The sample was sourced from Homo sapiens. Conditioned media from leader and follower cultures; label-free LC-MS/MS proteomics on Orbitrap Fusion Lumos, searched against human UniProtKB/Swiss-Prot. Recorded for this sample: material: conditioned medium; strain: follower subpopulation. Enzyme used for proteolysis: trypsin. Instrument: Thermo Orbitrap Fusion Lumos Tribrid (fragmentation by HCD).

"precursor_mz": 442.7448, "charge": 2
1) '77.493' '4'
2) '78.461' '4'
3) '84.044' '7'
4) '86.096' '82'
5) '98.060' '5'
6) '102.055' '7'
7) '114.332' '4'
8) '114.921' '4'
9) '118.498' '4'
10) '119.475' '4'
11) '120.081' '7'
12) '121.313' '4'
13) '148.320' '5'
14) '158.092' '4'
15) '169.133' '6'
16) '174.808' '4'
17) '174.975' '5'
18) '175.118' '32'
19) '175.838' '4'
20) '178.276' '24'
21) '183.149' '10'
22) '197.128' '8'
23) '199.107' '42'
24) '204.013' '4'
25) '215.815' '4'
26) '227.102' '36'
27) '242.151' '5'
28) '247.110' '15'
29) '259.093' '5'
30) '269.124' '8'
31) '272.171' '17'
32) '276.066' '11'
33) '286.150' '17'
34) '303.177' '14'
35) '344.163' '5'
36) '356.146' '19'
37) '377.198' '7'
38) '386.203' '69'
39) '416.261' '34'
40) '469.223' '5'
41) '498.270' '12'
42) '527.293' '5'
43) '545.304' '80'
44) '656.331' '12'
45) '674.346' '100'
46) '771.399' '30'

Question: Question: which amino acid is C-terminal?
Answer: Arginine (R)

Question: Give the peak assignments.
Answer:
mz,ion
674.346,y5
86.096,imm. L/I
545.304,y4
386.203,y6^2
199.107,PE-28 internal
227.102,PE internal
416.261,y3
175.118,y1
771.399,y6
356.146,PEE internal
286.150,y2-17
303.177,y2
656.331,y5-18
183.149,a2
102.055,imm. E
377.198,y6-18^2
84.044,imm. E-18
259.093,EE internal
242.151,IQ internal
527.293,y4-18
158.092,y1-17

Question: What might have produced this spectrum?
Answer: LPEEIQR
Match confidence: 0.99
Could also be: n/a